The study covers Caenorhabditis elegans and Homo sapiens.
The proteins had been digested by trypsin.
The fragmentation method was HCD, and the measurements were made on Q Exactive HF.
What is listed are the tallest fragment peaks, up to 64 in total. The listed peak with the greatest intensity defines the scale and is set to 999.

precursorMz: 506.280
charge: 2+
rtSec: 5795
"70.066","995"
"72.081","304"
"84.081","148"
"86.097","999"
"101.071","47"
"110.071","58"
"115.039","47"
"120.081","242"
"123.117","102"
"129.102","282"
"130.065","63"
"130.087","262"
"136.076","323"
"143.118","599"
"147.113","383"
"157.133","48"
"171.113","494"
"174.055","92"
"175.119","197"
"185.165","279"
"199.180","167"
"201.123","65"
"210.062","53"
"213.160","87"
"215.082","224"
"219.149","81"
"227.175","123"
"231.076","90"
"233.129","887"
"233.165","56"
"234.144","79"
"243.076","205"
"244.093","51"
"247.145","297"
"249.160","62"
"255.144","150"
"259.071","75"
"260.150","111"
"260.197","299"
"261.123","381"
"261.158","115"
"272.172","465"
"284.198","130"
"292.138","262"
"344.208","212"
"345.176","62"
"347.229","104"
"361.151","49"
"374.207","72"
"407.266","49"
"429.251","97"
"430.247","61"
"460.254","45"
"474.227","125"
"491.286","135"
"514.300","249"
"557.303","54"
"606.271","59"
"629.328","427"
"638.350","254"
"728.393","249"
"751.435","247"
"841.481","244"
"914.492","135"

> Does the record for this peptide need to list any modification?
No, none.

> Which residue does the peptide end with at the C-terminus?
Lysine, symbol K.

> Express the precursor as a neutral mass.
Evaluating 2 × (m/z − 1.00728) gives 1010.545 Da.

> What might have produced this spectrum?
PYLFGSSIK - very strong, 99%

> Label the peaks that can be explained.
70.066 [imm(P)], 84.081 [imm(K-NH3)], 86.097 [imm(L/I)], 120.081 [imm(F)], 129.102 [y1-H2O], 130.087 [y1-NH3], 136.076 [imm(Y)], 147.113 [y1], 201.123 [int(SI)], 233.129 [a2], 233.165 [int(LF-CO)], 260.197 [y2], 261.123 [b2], 261.158 [int(LF)], 345.176 [int(GSSI)], 347.229 [y3], 374.207 [b3], 491.286 [y5], 638.350 [y6], 751.435 [y7], 914.492 [y8]

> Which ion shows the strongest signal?
m/z: 86.097 | Ion: imm(L/I) | Description: the immonium ion of leucine or isoleucine